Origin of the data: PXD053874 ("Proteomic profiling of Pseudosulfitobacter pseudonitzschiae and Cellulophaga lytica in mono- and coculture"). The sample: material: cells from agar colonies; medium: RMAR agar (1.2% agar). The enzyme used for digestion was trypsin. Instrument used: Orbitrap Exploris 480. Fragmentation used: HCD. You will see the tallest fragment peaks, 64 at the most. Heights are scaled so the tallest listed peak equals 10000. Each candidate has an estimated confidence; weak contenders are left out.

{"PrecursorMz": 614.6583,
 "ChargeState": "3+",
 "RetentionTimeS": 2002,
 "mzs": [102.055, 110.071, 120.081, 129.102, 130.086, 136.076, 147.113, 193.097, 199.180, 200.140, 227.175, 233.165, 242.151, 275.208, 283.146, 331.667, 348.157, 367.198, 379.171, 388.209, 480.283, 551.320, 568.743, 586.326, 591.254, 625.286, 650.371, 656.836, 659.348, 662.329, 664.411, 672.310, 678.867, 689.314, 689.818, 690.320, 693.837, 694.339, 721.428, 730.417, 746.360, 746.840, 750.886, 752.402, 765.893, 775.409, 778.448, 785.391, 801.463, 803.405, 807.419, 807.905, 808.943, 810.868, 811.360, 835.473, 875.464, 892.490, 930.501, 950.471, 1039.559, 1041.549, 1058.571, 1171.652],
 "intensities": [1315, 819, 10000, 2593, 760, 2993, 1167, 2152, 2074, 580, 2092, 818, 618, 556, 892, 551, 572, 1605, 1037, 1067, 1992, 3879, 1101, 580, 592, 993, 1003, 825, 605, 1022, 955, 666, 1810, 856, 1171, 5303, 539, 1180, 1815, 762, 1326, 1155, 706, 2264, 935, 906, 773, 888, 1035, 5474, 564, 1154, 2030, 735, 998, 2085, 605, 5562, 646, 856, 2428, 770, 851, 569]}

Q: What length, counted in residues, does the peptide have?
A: It has 18 residues.

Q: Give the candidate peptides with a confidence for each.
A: GSPHPDVLFGGNIALGYK
Confidence: 99%

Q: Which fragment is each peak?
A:
m/z 147.113: y1
m/z 367.198: y3
m/z 480.283: y4
m/z 551.320: y5
m/z 664.411: y6
m/z 778.448: y7
m/z 835.473: y8
m/z 892.490: y9
m/z 1039.559: y10
m/z 379.171: b4
m/z 591.254: b6
m/z 690.320: b7
m/z 803.405: b8
m/z 950.471: b9
m/z 129.102: y1-18
m/z 130.086: y1-17
m/z 875.464: y9-17
m/z 672.310: b7-18
m/z 785.391: b8-18
m/z 662.329: a7
m/z 775.409: a8
m/z 242.151: internal ALG
m/z 659.348: internal PHPDVL
m/z 110.071: immonium H
m/z 120.081: immonium F
m/z 136.076: immonium Y

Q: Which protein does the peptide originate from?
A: TonB-dependent receptor plug (Celly_2352, F0RGW7, Cellulophaga lytica), residues 848 to 865.

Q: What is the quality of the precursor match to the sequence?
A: Theoretical m/z = 614.6563, thus error = +3.2 ppm.